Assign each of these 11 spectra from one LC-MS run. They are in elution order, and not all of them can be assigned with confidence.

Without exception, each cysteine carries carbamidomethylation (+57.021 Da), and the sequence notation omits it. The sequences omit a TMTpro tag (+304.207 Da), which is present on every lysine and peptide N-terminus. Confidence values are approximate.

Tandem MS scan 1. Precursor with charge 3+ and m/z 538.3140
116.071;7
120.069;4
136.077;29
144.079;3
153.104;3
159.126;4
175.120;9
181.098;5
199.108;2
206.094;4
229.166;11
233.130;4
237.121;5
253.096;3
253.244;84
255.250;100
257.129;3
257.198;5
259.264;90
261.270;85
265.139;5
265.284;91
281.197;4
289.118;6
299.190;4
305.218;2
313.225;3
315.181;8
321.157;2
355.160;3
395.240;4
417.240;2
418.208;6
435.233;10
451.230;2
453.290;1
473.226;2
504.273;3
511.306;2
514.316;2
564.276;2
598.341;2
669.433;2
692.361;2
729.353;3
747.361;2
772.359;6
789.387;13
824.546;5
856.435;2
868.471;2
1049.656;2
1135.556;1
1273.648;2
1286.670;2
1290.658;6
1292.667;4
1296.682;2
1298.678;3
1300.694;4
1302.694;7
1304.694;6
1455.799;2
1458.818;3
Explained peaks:
136.077,imm(Y)
789.387,y6
435.233,y3
175.120,y1
772.359,y6-NH3
418.208,y3-NH3
824.546,b2
321.157,y2-NH3
564.276,y4
1049.656,b4
Proposed peptide: SKPQEPYR
Chance of being right: 90%

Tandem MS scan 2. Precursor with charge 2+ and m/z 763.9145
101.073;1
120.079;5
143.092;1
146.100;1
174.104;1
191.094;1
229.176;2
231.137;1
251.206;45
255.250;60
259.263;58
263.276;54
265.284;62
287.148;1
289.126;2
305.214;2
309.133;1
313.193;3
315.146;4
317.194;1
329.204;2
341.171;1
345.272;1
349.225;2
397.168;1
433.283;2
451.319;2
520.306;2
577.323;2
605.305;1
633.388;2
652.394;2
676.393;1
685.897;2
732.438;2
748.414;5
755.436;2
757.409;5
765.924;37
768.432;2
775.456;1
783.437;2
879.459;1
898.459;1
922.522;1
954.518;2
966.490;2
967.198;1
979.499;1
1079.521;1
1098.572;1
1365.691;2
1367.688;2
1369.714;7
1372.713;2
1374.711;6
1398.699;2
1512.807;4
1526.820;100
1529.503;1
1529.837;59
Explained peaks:
1526.820,precursor
120.079,imm(F)
305.214,whole tag
979.499,y8
676.393,b4
775.456,b5
922.522,b6
605.305,y5
Proposed peptide: SGVQVFQQSSR
Chance of being right: 90%

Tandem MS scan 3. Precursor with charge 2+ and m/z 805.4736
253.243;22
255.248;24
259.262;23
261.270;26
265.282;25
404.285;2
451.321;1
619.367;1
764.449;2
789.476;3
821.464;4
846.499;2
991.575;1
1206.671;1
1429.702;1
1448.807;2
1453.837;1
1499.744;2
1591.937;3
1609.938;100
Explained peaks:
1609.938,precursor
821.464,y5
789.476,b6
764.449,y4
846.499,b7
404.285,b1
619.367,b4
1206.671,y10
991.575,y7
451.321,y1
Proposed peptide: VSGAGLGPSEK
Chance of being right: 90%

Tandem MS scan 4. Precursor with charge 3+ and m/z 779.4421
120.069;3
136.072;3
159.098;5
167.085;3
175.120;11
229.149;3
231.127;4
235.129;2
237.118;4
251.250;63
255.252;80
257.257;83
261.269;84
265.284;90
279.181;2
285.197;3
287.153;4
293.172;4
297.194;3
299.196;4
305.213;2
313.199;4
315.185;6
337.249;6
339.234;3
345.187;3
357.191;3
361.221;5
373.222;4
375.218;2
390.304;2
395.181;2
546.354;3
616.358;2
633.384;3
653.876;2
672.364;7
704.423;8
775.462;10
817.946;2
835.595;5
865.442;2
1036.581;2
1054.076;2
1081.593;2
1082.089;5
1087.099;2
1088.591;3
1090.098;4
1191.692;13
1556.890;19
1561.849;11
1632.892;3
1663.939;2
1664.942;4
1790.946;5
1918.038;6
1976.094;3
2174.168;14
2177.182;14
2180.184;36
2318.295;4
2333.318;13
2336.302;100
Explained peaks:
2336.302,precursor
1191.692,y8
175.120,y1
1561.849,y12
775.462,b5
704.423,b4
672.364,y6
1790.946,y15
361.221,y3
1082.089,b16^2 M+1
1664.942,b11
1632.892,y13
546.354,b2
633.384,b3
1976.094,b14
1081.593,b16^2
653.876,y9^2
305.213,whole tag
390.304,a1
616.358,b3-NH3
Proposed peptide: LQSAAPSADSKPVDVSR
Chance of being right: 90%

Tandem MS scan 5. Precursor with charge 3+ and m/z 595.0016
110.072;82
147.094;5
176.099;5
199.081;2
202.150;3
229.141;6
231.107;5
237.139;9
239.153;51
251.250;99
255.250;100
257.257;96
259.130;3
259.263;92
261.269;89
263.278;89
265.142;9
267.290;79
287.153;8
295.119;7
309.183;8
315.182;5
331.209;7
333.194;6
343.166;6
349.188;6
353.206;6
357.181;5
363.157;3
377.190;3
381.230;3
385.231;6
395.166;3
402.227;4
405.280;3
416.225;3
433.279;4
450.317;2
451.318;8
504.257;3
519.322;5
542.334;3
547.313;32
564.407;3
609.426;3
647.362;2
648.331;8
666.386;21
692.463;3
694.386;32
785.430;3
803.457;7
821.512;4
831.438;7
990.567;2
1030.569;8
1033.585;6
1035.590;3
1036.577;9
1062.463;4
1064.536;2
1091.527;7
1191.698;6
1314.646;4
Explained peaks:
110.072,imm(H)
694.386,b3
547.313,b2
666.386,a3
451.318,y1
1091.527,b6
831.438,b4
519.322,a2
433.279,b1
1314.646,b8-H2O
821.512,y4
564.407,y2
405.280,a1
692.463,y3
416.225,b4^2
Proposed peptide: QNFHMEQLK
Chance of being right: 99%

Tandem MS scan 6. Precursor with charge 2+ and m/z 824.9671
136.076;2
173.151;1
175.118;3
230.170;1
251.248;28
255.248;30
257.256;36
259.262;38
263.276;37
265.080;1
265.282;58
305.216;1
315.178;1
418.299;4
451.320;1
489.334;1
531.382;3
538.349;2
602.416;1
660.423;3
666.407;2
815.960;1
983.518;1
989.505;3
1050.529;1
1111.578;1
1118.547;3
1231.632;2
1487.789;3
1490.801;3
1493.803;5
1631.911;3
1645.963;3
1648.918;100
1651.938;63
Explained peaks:
1648.918,precursor
418.299,b1
1118.547,y6
660.423,b3
531.382,b2
989.505,y5
136.076,imm(Y)
1231.632,y7
538.349,y2
666.407,y3
983.518,b5
305.216,whole tag
451.320,y1
1111.578,b6
815.960,precursor-H2O^2
Proposed peptide: LIEYCQSK
Chance of being right: 90%

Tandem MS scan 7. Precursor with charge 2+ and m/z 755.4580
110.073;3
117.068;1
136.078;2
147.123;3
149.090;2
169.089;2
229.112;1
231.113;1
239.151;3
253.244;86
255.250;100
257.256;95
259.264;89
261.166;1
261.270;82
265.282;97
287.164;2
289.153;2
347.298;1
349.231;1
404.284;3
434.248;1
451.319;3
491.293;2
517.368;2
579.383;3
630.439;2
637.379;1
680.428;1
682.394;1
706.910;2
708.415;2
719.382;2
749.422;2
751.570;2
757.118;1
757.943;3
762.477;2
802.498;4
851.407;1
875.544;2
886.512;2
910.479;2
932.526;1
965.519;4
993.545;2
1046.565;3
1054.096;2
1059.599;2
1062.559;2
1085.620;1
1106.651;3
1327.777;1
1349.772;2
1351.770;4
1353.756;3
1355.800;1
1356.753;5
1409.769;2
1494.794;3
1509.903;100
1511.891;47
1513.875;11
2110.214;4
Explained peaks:
1509.903,precursor
802.498,b5
404.284,b1
579.383,y2
451.319,y1
1106.651,y7
517.368,b2
630.439,b3
993.545,y6
1059.599,b7
708.415,y3
Proposed peptide: VLLGDEQK
Chance of being right: 90%

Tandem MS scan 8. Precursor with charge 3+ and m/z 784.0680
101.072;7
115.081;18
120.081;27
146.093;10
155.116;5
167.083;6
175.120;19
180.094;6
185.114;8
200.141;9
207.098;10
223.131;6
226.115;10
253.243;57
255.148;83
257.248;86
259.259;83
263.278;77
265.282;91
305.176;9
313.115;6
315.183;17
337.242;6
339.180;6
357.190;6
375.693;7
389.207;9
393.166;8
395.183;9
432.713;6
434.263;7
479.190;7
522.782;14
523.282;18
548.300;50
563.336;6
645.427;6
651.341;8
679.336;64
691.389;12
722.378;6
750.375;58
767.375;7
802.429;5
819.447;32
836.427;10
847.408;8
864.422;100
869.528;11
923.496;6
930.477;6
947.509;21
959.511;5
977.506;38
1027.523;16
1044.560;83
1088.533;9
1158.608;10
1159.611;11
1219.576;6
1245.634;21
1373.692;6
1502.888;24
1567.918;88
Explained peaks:
864.422,b5
1044.560,y8
679.336,b3
750.375,b4
548.300,b2
977.506,b6
819.447,y6
120.081,imm(F)
947.509,y7
1245.634,y10
175.120,y1
523.282,y8^2 M+1
1027.523,y8-NH3
522.782,y8^2
691.389,y5
1159.611,y9 M+1
1158.608,y9
836.427,y14^2
1088.533,b7-NH3
651.341,a3
101.072,imm(Q)
434.263,b1
563.336,y4
930.477,y7-NH3
722.378,a4
1373.692,y11
802.429,y6-NH3
Proposed peptide: ENMANLQSNPQQQQLFR
Chance of being right: 99%

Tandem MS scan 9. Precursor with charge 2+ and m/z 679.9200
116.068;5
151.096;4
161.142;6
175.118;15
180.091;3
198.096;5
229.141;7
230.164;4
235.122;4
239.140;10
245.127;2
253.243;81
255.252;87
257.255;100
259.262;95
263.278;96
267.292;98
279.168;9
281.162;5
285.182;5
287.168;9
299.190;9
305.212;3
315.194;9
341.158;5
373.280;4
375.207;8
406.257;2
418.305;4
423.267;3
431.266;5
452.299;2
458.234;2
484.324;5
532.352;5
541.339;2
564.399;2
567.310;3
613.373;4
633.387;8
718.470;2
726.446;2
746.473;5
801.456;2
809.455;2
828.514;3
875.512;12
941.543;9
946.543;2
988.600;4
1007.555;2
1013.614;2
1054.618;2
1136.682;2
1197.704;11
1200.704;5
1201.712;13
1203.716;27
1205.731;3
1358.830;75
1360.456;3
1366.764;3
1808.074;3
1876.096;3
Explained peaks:
1358.830,precursor
175.118,y1
875.512,b5
941.543,y8
633.387,b3
532.352,b2
746.473,b4
484.324,y4
988.600,b6
418.305,b1
613.373,y5
305.212,whole tag
726.446,y6
Proposed peptide: INTIEIVPR
Chance of being right: 90%

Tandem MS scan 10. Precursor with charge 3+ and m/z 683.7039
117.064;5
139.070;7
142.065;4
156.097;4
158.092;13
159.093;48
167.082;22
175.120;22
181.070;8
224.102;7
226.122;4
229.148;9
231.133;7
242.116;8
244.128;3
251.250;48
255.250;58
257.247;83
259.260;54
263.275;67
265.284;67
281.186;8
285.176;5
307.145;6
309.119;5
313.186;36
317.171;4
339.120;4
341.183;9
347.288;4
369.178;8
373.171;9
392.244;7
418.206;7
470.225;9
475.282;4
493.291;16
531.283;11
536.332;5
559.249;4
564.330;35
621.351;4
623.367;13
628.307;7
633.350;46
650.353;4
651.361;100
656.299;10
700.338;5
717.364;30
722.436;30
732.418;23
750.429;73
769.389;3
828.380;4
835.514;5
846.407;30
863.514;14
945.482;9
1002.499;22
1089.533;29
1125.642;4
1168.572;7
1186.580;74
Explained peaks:
651.361,b4
1186.580,y10
750.429,b5
159.093,imm(W)
633.350,b4-H2O
564.330,b3
722.436,a5
717.364,y5
846.407,y6
1089.533,y9
732.418,b5-H2O
1002.499,y8
175.120,y1
493.291,b2
863.514,b6
623.367,a4
158.092,y1-NH3
531.283,y4
656.299,internal PSGVEW
373.171,internal SGVE
341.183,internal PSGV
945.482,y7
470.225,internal PSGVE
392.244,b1
1168.572,y10-H2O
418.206,y3
835.514,a6
700.338,y5-NH3
536.332,a3
475.282,b2-H2O
244.128,internal SGV
Proposed peptide: STASVIPSGVEWIQDR
Chance of being right: 99%

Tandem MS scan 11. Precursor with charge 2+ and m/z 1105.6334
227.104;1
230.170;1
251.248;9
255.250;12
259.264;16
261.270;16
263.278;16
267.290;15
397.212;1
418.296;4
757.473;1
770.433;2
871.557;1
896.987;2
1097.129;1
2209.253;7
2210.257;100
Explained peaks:
2210.257,precursor
418.296,b1
770.433,y4
896.987,y14^2
1097.129,precursor-NH3^2
757.473,b4
Proposed peptide: IPELLAEGVVDSMTK
Chance of being right: 60%

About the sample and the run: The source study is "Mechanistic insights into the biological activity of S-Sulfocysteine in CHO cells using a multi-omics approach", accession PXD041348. Sample source (organism): Cricetulus griseus. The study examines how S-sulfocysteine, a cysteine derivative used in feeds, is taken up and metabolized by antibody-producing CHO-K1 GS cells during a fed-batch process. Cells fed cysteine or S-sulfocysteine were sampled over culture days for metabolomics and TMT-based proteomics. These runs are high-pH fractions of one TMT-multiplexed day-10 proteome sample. Experimental condition: run type: fraction series; strain: CHO-K1 GS; material: cells; extract: tryptic peptides, high pH reversed-phase fraction; fraction: fraction 3. Protein digestion was performed with trypsin. Acquisition instrument: timsTOF Pro.